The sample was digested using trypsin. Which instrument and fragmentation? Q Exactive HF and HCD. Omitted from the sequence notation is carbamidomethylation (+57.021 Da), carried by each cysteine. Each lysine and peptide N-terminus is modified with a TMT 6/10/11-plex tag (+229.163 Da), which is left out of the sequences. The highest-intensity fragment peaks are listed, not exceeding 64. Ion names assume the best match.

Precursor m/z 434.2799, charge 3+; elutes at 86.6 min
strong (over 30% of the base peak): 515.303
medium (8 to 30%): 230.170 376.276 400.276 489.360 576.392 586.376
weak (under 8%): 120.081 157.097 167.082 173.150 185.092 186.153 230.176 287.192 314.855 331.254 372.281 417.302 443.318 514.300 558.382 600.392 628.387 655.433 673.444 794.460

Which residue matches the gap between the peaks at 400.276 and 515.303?
The gap comes to 115.027. The residue that fits is aspartate (D), residue mass 115.027.

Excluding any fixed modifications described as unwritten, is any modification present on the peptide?
No, none.

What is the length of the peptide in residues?
8 residues long.

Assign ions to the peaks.
y1: 376.276
y2: 489.360
y3: 576.392
y4: 673.444
b1: 287.192
b2: 400.276
b3: 515.303
b4: 628.387
y3-H2O: 558.382
y4-H2O: 655.433
b6-H2O: 794.460
a2: 372.281
a4: 600.392
PS-CO internal: 157.097
PS-H2O internal: 167.082
PS internal: 185.092
tag ion: 230.170

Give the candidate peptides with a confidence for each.
GLDIPSIK - 99%

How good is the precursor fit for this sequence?
The expected m/z is 434.2795, making the error +0.8 ppm.